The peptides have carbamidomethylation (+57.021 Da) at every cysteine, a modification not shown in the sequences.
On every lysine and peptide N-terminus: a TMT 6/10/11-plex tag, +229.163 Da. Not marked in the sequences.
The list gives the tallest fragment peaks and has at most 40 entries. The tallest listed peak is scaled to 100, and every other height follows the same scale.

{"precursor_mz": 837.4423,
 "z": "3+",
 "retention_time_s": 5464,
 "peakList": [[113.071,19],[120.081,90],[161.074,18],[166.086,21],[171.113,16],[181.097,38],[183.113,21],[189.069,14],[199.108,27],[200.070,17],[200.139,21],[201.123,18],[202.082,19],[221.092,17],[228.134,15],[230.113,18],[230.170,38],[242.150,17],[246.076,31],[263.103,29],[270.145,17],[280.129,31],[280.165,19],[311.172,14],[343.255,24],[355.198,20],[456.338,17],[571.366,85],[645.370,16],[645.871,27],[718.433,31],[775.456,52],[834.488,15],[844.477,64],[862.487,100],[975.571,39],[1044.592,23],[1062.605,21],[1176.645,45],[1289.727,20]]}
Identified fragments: y1 (166.086); y2 (280.129); b1 (343.255); b2 (456.338); b3 (571.366); b4 (718.433); b5 (775.456); b6 (862.487); b7 (975.571); b8 (1062.605); b9 (1176.645); b10 (1289.727); y2-NH3 (263.103); b6-H2O (844.477); b8-H2O (1044.592); a6 (834.488); int(GM-CO) (161.074); int(PT-CO) (171.113); int(PT-H2O) (181.097); int(SL-H2O) (183.113); int(GM) (189.069); int(PT) (199.108); int(NL-CO) (200.139); int(SL) (201.123); int(SN) (202.082); int(NL) (228.134); int(TQ) (230.113); int(LQ) (242.150); int(PTVG) (355.198); F immonium (120.081); intact tag (230.170)
Proposed sequence: LLDFGSLSNLQVTQPTVGMNF
Estimated confidence: 0.99
Modifications: only the fixed ones
Molecular formula: C110[13C]4H181N26[15N]O34S
Error: -1.5 ppm
Intensity explained: 85%
Cleavages seen: 12 of 20
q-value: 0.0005
From protein: Small ribosomal subunit protein eS17 (RPS17, P08708)
Residues: 108-128
Stretches of unproven order: Q11-M19

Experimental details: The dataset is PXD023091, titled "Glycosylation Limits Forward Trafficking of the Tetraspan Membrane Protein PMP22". Biological source: Homo sapiens. The study asks how N-glycosylation and ER quality control factors limit plasma membrane trafficking of PMP22 and its Charcot-Marie-Tooth disease variants. Myc-tagged wild type, glycosylation-deficient N41Q and unstable L16P PMP22 were expressed in HEK293 cells and co-immunoprecipitated with anti-myc beads; interacting proteins were quantified by TMT 6-plex against mock (untagged) controls. The sample: strain: HEK293; material: cell lysate; treatment: anti-myc co-immunoprecipitation (PMP22 bait); extract: anti-myc immunoprecipitate; method: TMT 6-plex, MudPIT LC-MS/MS. Proteins were cut into peptides with trypsin. Fragmentation method: HCD.